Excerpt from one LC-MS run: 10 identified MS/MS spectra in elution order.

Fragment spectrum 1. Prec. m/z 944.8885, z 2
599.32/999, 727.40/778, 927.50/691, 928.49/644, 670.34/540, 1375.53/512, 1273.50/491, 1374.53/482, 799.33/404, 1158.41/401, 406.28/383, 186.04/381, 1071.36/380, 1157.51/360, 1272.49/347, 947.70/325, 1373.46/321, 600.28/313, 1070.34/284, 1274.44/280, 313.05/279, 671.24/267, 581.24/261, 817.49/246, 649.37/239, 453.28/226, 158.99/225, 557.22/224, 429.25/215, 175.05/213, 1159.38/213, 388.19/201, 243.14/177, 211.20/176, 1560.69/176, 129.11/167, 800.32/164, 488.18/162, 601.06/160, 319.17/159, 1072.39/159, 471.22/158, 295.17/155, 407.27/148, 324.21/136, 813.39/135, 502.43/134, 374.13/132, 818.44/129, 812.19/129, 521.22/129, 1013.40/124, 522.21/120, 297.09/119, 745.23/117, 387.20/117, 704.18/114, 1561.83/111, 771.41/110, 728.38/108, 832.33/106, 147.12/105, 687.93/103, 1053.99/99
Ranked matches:
  GQGSWTDSGSNYQDSGSR [99%]
Molecular formula: C75H109N25O33; Calculated monoisotopic mass: 1887.7620 Da; Source protein: Protein FAM98A (LOC108716684, A0A1L8G7P0); Position in protein: 377-394; Taxon: Xenopus laevis; Measured neutral mass: 1887.762 Da
Peaks accounted for: 599.32 = b6-H2O; 406.28 = y4; 186.04 = b2; 1157.51 = y11; 1272.49 = y12; 1373.46 = y13; 600.28 = b6-H2O iso1; 1070.34 = y10; 313.05 = b4-NH3; 649.37 = y6; 158.99 = imm. W; 175.05 = y1; 388.19 = y4-H2O; 243.14 = b3; 488.18 = a5; 319.17 = y3; 407.27 = y4 iso1; 812.19 = y7; 521.22 = y5; 1013.40 = y9; 704.18 = a7; 771.41 = y14-H2O^2+

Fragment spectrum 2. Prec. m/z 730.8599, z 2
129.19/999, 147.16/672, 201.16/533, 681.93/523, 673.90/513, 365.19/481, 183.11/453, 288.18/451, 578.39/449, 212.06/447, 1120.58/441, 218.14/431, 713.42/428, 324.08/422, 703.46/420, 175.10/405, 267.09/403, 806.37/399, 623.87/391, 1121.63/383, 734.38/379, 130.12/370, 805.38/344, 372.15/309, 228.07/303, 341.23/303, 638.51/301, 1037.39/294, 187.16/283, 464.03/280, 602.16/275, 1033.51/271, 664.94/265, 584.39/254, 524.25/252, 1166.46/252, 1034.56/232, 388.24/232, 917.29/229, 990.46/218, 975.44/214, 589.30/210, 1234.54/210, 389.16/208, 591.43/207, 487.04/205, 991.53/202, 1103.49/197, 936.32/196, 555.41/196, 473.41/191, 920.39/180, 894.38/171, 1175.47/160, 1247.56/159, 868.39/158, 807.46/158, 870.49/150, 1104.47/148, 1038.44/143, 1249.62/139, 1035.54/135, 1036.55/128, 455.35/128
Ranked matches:
  NPESNNAGVNVFAK [99%]
Molecular formula: C62H97N19O22; Calculated monoisotopic mass: 1459.7056 Da; Source protein: Chloride intracellular channel protein (clic1.L, Q6GP73); Position in protein: 99-112; Taxon: Xenopus laevis; Measured neutral mass: 1459.705 Da
Peaks accounted for: 147.16 = y1; 673.90 = y13^2+; 365.19 = y3; 578.39 = y5; 212.06 = b2; 1120.58 = y11; 218.14 = y2; 324.08 = b3-NH3; 1121.63 = y11 iso1; 734.38 = y7; 805.38 = y8; 341.23 = b3; 1033.51 = y10; 664.94 = y13-H2O^2+; 524.25 = b5-H2O; 1103.49 = y11-NH3; 1104.47 = y11-NH3 iso1; 1249.62 = y12

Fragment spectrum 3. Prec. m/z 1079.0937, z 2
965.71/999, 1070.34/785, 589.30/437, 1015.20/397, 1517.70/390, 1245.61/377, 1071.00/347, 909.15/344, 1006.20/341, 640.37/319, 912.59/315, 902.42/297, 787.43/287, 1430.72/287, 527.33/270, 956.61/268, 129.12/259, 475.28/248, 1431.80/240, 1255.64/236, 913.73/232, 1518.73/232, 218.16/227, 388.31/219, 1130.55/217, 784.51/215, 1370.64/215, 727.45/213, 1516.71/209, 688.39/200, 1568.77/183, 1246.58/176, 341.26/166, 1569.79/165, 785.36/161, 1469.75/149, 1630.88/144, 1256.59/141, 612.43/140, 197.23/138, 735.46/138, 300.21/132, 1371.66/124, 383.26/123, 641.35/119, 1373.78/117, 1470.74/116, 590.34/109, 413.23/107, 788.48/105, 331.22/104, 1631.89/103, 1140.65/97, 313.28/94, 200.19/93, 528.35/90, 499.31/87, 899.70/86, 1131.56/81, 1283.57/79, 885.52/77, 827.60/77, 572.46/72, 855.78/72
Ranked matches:
  KVIGELSGKDLDDVVNSGLAK [99%]
Molecular formula: C93H161N25O33; Calculated monoisotopic mass: 2156.1689 Da; Measured neutral mass: 2156.173 Da
Peaks accounted for: 965.71 = y19^2+; 1070.34 = prec-H2O^2+; 589.30 = y6; 1015.20 = y20^2+; 1517.70 = y15; 1245.61 = y12; 1071.00 = prec-NH3^2+; 909.15 = y18^2+; 1006.20 = b20^2+ or y20-H2O^2+; 640.37 = b6; 912.59 = b9; 902.42 = y9; 787.43 = y8; 1430.72 = y14; 527.33 = b5; 956.61 = y19-H2O^2+; 129.12 = y1-H2O; 475.28 = y5; 1431.80 = y14 iso1; 1255.64 = b12; 913.73 = b9 iso1; 1518.73 = y15 iso1; 218.16 = y2; 388.31 = y4; 1130.55 = y11; 784.51 = b8; 1370.64 = b13; 727.45 = b7; 688.39 = y7; 1568.77 = b15; 1246.58 = y12 iso1; 341.26 = b3; 1569.79 = b15 iso1; 1469.75 = b14; 1630.88 = y16; 1256.59 = b12 iso1; 612.43 = a6; 735.46 = b14^2+; 1371.66 = b13 iso1; 641.35 = b6 iso1; 1373.78 = y13; 1470.74 = b14 iso1; 590.34 = y6 iso1; 788.48 = y8 iso1; 331.22 = y3; 1631.89 = y16 iso1; 1140.65 = b11; 313.28 = a3; 200.19 = a2; 528.35 = b5 iso1; 499.31 = a5; 1131.56 = y11 iso1; 572.46 = y6-NH3

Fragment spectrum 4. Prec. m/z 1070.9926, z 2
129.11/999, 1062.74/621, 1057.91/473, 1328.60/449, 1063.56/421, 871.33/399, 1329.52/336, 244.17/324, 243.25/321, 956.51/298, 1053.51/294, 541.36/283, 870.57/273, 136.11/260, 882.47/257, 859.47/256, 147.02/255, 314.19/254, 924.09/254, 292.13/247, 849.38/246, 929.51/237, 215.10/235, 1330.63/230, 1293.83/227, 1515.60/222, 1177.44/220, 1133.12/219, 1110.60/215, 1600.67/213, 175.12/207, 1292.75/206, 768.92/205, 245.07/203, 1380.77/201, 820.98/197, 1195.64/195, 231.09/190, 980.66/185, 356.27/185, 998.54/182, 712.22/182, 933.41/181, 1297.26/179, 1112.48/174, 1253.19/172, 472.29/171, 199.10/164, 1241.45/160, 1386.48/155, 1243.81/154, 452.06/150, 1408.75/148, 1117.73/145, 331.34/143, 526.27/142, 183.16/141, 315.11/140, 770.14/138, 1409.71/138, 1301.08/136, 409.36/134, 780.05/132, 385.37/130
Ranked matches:
  LEASPESVSEDDTGTFESLK [90%]
Molecular formula: C90H141N21O39; Calculated monoisotopic mass: 2139.9696 Da; Source protein: Biotin--protein ligase (hlcs.L, A0A1L8HCG6); Position in protein: 463-482; Taxon: Xenopus laevis; Measured neutral mass: 2139.971 Da
Peaks accounted for: 129.11 = y1-H2O; 1328.60 = y12; 871.33 = y16^2+; 1329.52 = y12 iso1; 243.25 = b2; 882.47 = y8 or b9-H2O; 147.02 = y1; 314.19 = b3; 215.10 = a2; 1112.48 = y10; 1241.45 = y11 or b12-H2O

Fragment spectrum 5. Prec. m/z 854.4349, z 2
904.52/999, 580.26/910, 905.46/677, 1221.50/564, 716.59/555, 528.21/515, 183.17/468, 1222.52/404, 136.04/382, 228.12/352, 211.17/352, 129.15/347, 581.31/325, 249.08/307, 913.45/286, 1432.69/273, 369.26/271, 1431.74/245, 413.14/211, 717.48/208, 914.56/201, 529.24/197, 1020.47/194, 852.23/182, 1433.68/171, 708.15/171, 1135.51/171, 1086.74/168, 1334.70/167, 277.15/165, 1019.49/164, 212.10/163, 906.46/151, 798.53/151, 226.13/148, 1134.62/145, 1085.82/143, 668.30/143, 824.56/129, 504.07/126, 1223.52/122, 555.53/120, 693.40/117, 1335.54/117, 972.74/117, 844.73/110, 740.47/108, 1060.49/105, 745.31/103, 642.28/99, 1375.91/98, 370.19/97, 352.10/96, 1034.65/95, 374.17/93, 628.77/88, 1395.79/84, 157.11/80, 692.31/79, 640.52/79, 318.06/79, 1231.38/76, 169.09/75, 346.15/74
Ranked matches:
  IYPLSDDPNIPNPPR [99%]
Molecular formula: C77H118N20O24; Calculated monoisotopic mass: 1706.8628 Da; Measured neutral mass: 1706.855 Da
Peaks accounted for: 904.52 = y8; 580.26 = y5; 905.46 = y8 iso1; 1221.50 = y11; 716.59 = y13^2+; 1222.52 = y11 iso1; 136.04 = imm. Y; 581.31 = y5 iso1; 249.08 = a2; 1432.69 = y13 iso1; 369.26 = y3; 1431.74 = y13; 1334.70 = y12; 277.15 = b2; 1019.49 = y9; 1134.62 = y10; 693.40 = y6; 1335.54 = y12 iso1; 370.19 = y3 iso1; 374.17 = b3; 157.11 = y1-H2O; 346.15 = a3

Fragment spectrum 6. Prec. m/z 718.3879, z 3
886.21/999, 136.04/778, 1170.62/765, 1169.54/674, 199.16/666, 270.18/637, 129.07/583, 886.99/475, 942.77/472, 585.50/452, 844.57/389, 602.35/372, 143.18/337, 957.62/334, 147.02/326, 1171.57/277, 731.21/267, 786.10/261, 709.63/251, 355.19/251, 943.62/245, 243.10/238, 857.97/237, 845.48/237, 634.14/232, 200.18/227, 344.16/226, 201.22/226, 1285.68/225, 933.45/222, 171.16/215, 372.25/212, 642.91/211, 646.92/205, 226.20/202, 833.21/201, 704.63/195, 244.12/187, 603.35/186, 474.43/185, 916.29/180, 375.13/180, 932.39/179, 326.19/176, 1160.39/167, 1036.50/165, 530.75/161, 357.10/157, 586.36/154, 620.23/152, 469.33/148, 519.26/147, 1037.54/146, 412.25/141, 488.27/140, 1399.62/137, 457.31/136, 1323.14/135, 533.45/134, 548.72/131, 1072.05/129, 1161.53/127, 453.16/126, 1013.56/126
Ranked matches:
  VGIIGGSGLDDPDILEGRLEK [99%]
Molecular formula: C93H157N25O33; Calculated monoisotopic mass: 2152.1376 Da; Measured neutral mass: 2152.142 Da
Peaks accounted for: 886.21 = y17^2+; 1169.54 = y10; 270.18 = b3; 129.07 = a2 or y1-H2O; 942.77 = y18^2+; 585.50 = y10^2+; 844.57 = y7; 602.35 = y5; 957.62 = y8; 147.02 = y1; 731.21 = y6; 845.48 = y7 iso1; 372.25 = y3-NH3; 642.91 = y11^2+; 603.35 = y5 iso1; 469.33 = a6; 412.25 = a5; 1399.62 = y12

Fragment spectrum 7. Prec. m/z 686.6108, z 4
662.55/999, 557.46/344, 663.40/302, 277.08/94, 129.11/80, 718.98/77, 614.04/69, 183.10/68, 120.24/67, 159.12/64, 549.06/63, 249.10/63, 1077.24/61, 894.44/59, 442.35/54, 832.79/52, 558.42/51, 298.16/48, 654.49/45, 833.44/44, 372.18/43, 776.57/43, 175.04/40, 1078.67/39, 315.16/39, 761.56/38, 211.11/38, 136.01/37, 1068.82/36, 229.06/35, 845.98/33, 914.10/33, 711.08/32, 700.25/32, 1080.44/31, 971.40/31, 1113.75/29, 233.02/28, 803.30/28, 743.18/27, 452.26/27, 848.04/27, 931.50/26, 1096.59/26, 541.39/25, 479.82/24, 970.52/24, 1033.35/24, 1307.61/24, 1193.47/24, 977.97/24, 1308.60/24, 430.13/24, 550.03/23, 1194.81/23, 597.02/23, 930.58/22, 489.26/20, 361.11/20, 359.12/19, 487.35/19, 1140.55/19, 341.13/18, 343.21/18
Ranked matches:
  FEWKPDFENNLPLPLAESTIARR [99%]
Molecular formula: C126H191N33O36; Calculated monoisotopic mass: 2742.4129 Da; Measured neutral mass: 2742.414 Da
Peaks accounted for: 662.55 = y12^2+; 557.46 = y10^2+; 277.08 = b2; 718.98 = y13^2+; 614.04 = y11^2+; 159.12 = imm. W; 249.10 = a2; 1077.24 = y19^2+; 175.04 = y1; 1113.75 = y10; 803.30 = b6; 1096.59 = y10-NH3; 1307.61 = b10; 1193.47 = b9; 1308.60 = b10 iso1

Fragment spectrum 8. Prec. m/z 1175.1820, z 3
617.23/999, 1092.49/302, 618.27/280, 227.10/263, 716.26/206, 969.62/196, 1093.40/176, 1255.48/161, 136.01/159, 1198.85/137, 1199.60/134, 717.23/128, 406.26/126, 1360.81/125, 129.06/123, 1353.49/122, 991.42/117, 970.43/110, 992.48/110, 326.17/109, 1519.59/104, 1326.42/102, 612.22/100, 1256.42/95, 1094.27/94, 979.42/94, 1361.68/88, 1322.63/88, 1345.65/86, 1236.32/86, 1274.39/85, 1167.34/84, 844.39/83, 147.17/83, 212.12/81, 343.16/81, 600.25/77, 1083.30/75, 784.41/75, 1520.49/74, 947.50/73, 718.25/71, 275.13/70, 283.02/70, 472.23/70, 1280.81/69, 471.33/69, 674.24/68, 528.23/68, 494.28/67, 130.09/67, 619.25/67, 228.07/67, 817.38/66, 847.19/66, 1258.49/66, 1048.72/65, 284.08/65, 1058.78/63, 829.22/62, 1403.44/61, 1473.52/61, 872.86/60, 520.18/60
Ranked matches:
  YFSGEEADEMNALEPEVGNDAYTFQVPNMQK [90%]
Molecular formula: C153H223N37O55S2; Calculated monoisotopic mass: 3522.5232 Da; Measured neutral mass: 3522.524 Da
Peaks accounted for: 617.23 = y5; 1092.49 = y9; 618.27 = y5 iso1; 716.26 = y6; 969.62 = y17^2+; 1093.40 = y9 iso1; 1255.48 = y10; 136.01 = imm. Y; 406.26 = y3; 129.06 = y1-H2O; 991.42 = y8; 1326.42 = y11 or b12-H2O; 844.39 = y7; 147.17 = y1; 600.25 = y5-NH3; 784.41 = b7; 947.50 = b17-H2O^2+; 275.13 = y2; 283.02 = a2; 520.18 = y4

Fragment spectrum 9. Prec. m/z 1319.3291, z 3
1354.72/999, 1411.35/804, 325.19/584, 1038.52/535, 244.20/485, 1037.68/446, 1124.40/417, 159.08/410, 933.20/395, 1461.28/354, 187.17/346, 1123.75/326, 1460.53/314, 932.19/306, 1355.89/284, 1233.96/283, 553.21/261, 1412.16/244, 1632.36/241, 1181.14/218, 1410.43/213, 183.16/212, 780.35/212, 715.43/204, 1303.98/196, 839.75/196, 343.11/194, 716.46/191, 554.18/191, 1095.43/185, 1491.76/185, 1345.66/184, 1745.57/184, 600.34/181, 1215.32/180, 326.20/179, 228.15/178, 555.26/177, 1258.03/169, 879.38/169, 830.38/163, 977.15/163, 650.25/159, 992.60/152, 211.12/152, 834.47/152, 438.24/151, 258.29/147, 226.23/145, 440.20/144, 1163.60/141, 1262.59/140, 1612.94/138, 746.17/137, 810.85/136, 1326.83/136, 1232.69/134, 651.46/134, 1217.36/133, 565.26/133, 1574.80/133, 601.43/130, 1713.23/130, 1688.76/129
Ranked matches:
  SVAPLNLDNLVIGQYIGNPDGQGEAQEGYLDDRTVPK [90%]
Molecular formula: C172H271N47O60; Calculated monoisotopic mass: 3954.9599 Da; Source protein: Glucose-6-phosphate 1-dehydrogenase (g6pd.L, A0A8J1LEI1); Position in protein: 307-343; Taxon: Xenopus laevis; Measured neutral mass: 3954.965 Da
Peaks accounted for: 325.19 = y3-H2O; 244.20 = y2; 1037.68 = b10; 159.08 = a2; 187.17 = b2; 1123.75 = y21^2+; 1460.53 = y27^2+; 932.19 = y17^2+; 1233.96 = y34^3+; 715.43 = y6; 839.75 = y15^2+; 343.11 = y3; 1095.43 = y20^2+; 1491.76 = y13; 600.34 = y5; 830.38 = y7; 258.29 = b3; 226.23 = y2-H2O; 1163.60 = y10; 1232.69 = b12-NH3; 565.26 = b6-NH3

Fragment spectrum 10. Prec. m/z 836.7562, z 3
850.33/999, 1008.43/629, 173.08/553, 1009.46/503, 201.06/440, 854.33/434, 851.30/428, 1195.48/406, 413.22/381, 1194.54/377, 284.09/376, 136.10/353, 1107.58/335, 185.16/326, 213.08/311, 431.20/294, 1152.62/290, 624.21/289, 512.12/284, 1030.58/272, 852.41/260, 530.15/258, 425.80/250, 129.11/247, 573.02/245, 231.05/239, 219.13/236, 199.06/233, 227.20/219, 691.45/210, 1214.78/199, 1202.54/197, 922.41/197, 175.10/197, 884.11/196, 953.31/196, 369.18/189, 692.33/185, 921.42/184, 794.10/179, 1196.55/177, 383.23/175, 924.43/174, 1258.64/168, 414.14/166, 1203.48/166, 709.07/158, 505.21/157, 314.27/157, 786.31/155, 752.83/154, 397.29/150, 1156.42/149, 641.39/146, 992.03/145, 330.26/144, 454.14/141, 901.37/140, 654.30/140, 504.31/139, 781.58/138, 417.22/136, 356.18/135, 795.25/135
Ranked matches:
  TVTEVPADIGSMLSVSAPEFGTTAK [90%]
Molecular formula: C109H178N26O39S; Calculated monoisotopic mass: 2507.2465 Da; Source protein: protein PRRC2C isoform X1 (prrc2c.L, A0A8J0UXG1); Position in protein: 2016-2040; Taxon: Xenopus laevis; Measured neutral mass: 2507.247 Da
Peaks accounted for: 850.33 = y8; 1008.43 = y10; 173.08 = a2; 1009.46 = y10 iso1; 201.06 = b2; 851.30 = y8 iso1; 413.22 = b4-H2O; 1194.54 = y12; 284.09 = b3-H2O; 1107.58 = y11; 431.20 = b4; 624.21 = y6; 512.12 = b5-H2O; 1030.58 = y21-H2O^2+; 530.15 = b5; 425.80 = y8^2+; 129.11 = y1-H2O; 921.42 = y9; 314.27 = b6^2+; 654.30 = y13^2+

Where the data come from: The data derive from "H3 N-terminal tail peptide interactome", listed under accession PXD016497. The sample material stems from Xenopus laevis. Conditions of this sample: material: egg extract; extract: biotinylated H3.3 N-terminal tail peptide pull-down, streptavidin beads. For digestion, trypsin was used. The spectra come from Orbitrap Fusion, and fragmentation was by HCD. Fragment tolerance: 0.5 m/z.